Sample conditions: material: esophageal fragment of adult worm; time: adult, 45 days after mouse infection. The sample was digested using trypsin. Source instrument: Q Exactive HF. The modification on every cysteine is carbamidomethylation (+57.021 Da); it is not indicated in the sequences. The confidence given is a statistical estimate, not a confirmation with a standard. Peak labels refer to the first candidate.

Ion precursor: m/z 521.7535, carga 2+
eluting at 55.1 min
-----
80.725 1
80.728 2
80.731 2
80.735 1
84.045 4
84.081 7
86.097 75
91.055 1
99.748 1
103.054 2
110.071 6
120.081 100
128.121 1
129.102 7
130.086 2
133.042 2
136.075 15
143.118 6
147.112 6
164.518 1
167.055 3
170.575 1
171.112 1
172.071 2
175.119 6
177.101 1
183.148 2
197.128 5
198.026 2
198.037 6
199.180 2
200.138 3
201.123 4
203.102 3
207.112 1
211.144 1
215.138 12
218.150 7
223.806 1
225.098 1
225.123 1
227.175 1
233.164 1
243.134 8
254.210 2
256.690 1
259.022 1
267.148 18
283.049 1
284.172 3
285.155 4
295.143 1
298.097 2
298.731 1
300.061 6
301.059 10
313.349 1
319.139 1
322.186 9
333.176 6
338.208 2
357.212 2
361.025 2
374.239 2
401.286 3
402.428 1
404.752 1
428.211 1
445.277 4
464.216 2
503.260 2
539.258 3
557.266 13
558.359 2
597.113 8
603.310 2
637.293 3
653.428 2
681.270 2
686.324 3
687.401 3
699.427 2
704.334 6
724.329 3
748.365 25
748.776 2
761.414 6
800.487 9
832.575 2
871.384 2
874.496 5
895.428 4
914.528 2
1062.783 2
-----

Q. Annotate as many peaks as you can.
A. y1 at 147.112; y2 at 218.150; y3 at 333.176; y4 at 464.216; y7 at 748.365; y8 at 895.428; b2 at 295.143; y1-H2O at 129.102; y1-NH3 at 130.086; y2-H2O at 200.138; y2-NH3 at 201.123; a2 at 267.148; int. GN at 172.071; int. GNL at 285.155; int. FGN at 319.139; immonium K-NH3 at 84.081; immonium L/I at 86.097; immonium F at 120.081

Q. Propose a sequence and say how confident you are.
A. FFGNLMDAK (prob. 0.99)
Further peaks fit a co-eluting peptide: LELELANIK, charge 2, m/z 521.81; its peaks: b2 at 243.134; y3 at 374.239; y4 at 445.277; y5 at 558.359; y6 at 687.401; y7 at 800.487